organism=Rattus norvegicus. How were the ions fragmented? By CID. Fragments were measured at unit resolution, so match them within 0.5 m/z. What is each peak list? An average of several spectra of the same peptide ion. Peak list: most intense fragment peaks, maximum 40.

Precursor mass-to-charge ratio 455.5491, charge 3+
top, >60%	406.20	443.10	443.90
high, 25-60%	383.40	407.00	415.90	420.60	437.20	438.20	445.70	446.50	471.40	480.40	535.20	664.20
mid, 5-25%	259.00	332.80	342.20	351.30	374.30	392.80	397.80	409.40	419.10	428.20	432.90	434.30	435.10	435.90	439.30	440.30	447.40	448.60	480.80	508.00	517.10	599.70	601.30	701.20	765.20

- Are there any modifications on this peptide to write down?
  Negative.

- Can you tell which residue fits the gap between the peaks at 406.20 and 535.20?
  The interval measures 129.00 and matches glutamate (E), residue mass 129.04.

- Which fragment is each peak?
    406.20 y4
  535.20 y5 +E
  664.20 y6 +E
  332.80 y6++
  765.20 y7 +T
  383.40 y7++
  432.90 y8++ +V
  601.30 y11++ +HIS
  701.20 b6
  351.30 b6++
  415.90 b7++ +E
  480.40 b8++ +E
  517.10 y5-H2O
  342.20 b6-H2O++
  471.40 b8-H2O++

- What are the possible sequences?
  YHISVTEEGSDK (firm)